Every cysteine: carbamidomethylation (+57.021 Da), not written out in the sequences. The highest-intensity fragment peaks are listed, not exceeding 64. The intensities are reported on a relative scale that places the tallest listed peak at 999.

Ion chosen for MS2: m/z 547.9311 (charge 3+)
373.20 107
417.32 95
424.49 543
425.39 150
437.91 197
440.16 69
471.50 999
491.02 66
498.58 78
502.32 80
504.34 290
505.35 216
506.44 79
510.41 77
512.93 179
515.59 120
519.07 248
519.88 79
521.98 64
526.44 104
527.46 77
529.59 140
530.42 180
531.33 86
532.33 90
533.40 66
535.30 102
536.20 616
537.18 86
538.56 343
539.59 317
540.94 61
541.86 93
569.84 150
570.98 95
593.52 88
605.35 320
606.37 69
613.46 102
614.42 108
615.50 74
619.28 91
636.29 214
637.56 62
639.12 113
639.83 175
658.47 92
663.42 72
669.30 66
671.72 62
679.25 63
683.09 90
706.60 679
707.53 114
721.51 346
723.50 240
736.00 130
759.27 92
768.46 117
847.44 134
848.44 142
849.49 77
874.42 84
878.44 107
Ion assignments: {"y3": 417.32, "y4": 504.34, "y5": 605.35, "y6": 768.46, "b4": 502.32, "b7": 874.42, "b7(2+)": 437.91, "b9(2+)": 569.84, "b10(2+)": 613.46, "y5 iso1": 606.37}
First choice: MKELDEQYTSELR [0.99]
Modifications: none
Monoisotopic mass: 1640.7716 Da
Bond coverage: 5 of 12
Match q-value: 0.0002
Protein match: Serine/threonine-protein kinase 10 (CGI_10009786, K1PC81)
Protein positions: 1225-1237
Taxon: Magallana gigas
Observed mass: 1640.771 Da
Stretches of unproven order: M1-L4, D5-Q7, E11-R13

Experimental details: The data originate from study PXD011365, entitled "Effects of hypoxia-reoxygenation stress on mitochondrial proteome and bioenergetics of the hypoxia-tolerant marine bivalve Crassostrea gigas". Species of origin: Magallana gigas. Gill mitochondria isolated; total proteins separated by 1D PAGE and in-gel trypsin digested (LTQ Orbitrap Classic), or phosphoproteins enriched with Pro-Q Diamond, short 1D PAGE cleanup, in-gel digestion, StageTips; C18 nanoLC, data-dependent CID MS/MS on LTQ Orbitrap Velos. Proteolytic enzyme: trypsin. Fragment tolerance: 0.5 m/z.